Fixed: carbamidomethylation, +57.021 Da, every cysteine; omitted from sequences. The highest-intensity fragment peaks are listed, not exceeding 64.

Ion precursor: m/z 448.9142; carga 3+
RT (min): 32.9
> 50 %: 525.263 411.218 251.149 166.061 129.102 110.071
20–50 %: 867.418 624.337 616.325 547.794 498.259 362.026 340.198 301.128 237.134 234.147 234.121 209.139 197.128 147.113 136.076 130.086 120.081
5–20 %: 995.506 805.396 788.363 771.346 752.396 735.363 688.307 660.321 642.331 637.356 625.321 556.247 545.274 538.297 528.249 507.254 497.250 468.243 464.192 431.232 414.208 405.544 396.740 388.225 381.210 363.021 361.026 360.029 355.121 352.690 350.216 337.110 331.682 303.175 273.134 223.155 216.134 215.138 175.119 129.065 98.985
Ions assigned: {"y5+": 525.26, "y1-H2O+": 129.10, "y11+++": 411.22, "b2+": 251.15, "immonium H": 110.07, "y8+": 867.42, "immonium F": 120.08, "y2+": 234.15, "y10++": 547.79, "y6+": 624.34, "y11++": 616.33, "internal-HV": 237.13, "y1+": 147.11, "y1-NH3+": 130.09, "y9++": 498.26, "internal-HV-CO": 209.14, "y4+": 468.24, "a2+": 223.16, "y3+": 381.21, "y9+": 995.51, "b3+": 350.22, "y7-NH3+": 735.36, "y2-H2O+": 216.13, "y7+": 752.40, "b6-NH3++": 352.69, "y5-H2O+": 507.25}
Suggested sequence: IHVKDQVGSFSK 99%
Theoretical neutral mass: 1343.7197 Da; Precursor error: +0.8 ppm; Bond coverage: 11 of 11; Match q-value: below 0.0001; From protein: Homoserine dehydrogenase (BATR1942_13955, A0ABM5M0Z4); Position in protein: 353-364; Species: Bacillus atrophaeus; Precursor neutral mass: 1343.721 Da; Order not shown by the fragments: none
Further peaks fit a co-eluting peptide: EIYHYPNQQR (3+), giving y1+ 175.12, y2+ 303.18, y3+ 431.23, y4+ 545.27, y5+ 642.33, y6+ 805.40

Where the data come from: Species: Bacillus atrophaeus ATCC 9372. Recorded for this sample: strain: ATCC 9372; material: spores; extract: SDS-PAGE single band, trypsin digest. Proteolysis was carried out with trypsin. What were the spectra measured on? Q Exactive HF.